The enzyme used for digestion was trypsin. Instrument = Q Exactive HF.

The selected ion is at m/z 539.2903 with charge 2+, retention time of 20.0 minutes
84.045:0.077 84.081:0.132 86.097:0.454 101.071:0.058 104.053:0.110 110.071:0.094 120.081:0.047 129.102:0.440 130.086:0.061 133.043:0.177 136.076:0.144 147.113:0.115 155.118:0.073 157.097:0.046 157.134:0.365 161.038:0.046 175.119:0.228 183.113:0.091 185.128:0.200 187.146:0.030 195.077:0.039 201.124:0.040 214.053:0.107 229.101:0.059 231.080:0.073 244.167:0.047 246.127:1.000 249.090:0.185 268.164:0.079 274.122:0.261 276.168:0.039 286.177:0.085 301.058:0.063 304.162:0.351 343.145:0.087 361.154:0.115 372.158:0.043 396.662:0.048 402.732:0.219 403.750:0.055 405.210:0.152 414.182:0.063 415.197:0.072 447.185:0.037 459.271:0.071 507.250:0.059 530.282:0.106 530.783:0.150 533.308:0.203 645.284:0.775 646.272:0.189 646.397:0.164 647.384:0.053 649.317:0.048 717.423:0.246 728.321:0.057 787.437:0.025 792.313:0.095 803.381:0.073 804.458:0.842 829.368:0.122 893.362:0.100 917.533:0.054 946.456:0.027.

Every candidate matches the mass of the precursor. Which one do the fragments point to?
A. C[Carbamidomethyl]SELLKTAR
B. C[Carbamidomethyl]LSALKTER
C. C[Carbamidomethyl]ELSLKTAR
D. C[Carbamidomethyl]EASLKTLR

Choose B, C[Carbamidomethyl]LSALKTER. b and y ions matched in the spectrum: 3 for A, 11 for B, 3 for C and 3 for D.

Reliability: 99%
Fragment ions:
84.045 → Imm-E-H2O
84.081 → Imm-K-NH3
86.097 → Imm-L/I
133.043 → a1
157.134 → int(AL-CO)
175.119 → y1
183.113 → int(LS-H2O)
185.128 → int(AL)
201.124 → int(LS)
246.127 → a2
274.122 → b2
304.162 → y2
343.145 → b3-H2O
361.154 → b3
402.732 → y7++
405.210 → y3
414.182 → b4-H2O
459.271 → y8++
530.282 → prec-H2O++
533.308 → y4
717.423 → y6
787.437 → y7-NH3
804.458 → y7
917.533 → y8